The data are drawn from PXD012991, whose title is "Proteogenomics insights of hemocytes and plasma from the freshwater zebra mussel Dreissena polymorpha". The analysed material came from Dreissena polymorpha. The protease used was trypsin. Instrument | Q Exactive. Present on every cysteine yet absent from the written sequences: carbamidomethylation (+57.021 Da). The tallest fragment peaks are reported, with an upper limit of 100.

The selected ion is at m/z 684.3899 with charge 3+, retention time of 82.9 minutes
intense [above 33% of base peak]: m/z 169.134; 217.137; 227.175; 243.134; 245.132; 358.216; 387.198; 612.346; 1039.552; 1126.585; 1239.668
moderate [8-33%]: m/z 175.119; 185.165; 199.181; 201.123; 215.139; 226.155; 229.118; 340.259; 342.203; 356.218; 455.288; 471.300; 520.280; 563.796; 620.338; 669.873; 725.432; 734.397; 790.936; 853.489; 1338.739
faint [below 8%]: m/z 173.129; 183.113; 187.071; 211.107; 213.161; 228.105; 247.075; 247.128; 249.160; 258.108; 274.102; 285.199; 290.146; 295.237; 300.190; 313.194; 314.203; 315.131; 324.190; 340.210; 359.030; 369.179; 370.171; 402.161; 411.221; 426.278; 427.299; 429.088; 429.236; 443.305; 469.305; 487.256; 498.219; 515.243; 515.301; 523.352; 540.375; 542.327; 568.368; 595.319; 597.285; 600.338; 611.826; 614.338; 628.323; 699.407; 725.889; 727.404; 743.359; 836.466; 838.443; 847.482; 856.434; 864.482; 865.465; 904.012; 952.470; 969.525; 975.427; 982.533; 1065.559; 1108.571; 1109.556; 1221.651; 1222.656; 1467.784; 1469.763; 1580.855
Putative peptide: LMLLLEVISGEQLPKPDR (99%)
Explained intensity: 86% | Backbone bonds with an ion: 15 of 17 | Protein: F-actin cross-linking protein (DPMN_090261, A0A9D4KXE1)
Peak assignments: 173.13 is IS-CO internal, 175.12 is y1, 183.11 is IS-H2O internal, 185.17 is VI-CO internal, 187.07 is GE internal, 199.18 is LL-CO internal, 201.12 is IS internal, 211.11 is EV-H2O internal, 213.16 is VI internal, 215.14 is LE-CO internal, 217.14 is a2, 226.16 is PK internal, 227.18 is LL internal, 229.12 is EV internal, 243.13 is LE internal, 245.13 is b2, 258.11 is EQ internal, 274.10 is SGE internal, 290.15 is y2, 300.19 is VIS internal, 315.13 is GEQ internal, 324.19 is LEV-H2O internal, 340.26 is LLL internal, 342.20 is LEV internal, 356.22 is LLE internal, 358.22 is b3, 370.17 is y3-NH3, 387.20 is y3, 402.16 is SGEQ internal, 429.24 is EVIS internal, 443.31 is a4, 455.29 is LLEV internal, 469.31 is LLLE internal, 471.30 is b4, 520.28 is y9++, 563.80 is y10++, 595.32 is y5-NH3, 611.83 is y11-NH3++, 612.35 is y5, 620.34 is y11++, 669.87 is y12++, 725.43 is y6, 734.40 is y13++, 790.94 is y14++, 836.47 is y7-NH3, 847.48 is y15++, 853.49 is y7, 904.01 is y16++, 982.53 is y8, 1039.55 is y9, 1108.57 is y10-H2O, 1109.56 is y10-NH3, 1126.59 is y10, 1221.65 is y11-H2O, 1239.67 is y11, 1338.74 is y12, 1467.78 is y13, 1580.86 is y14